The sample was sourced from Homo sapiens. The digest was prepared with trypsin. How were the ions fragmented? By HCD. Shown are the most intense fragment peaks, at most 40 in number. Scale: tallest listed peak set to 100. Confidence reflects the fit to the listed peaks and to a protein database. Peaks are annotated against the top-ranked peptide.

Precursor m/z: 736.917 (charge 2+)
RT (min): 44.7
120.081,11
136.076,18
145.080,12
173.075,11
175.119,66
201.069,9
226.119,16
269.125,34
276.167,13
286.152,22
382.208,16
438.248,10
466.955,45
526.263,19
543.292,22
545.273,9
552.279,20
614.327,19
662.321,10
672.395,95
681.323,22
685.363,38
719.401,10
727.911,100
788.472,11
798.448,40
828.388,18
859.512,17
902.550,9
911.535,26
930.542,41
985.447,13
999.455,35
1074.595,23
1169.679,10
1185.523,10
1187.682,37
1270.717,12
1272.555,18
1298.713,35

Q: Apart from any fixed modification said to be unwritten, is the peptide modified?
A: No.

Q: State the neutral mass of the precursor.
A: 1471.819 Da, i.e. (m/z − 1.00728) × 2.

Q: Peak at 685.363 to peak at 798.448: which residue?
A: Observed 113.085, residue mass 113.084, matched to leucine or isoleucine (L/I).

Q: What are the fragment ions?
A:
136.076: Y immonium
175.119: y1
269.125: b2-NH3
286.152: b2
382.208: b3-NH3
526.263: y5-NH3
543.292: y5
545.273: b4-NH3
614.327: y6
672.395: y12++
685.363: y7
727.911: prec-H2O++
788.472: b6
798.448: y8
859.512: b7
902.550: a8
911.535: y9
930.542: b8
1074.595: y10
1169.679: b11
1187.682: y11
1270.717: a12
1298.713: b12

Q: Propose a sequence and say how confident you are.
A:
  ERLYLLAAPAAER [0.99]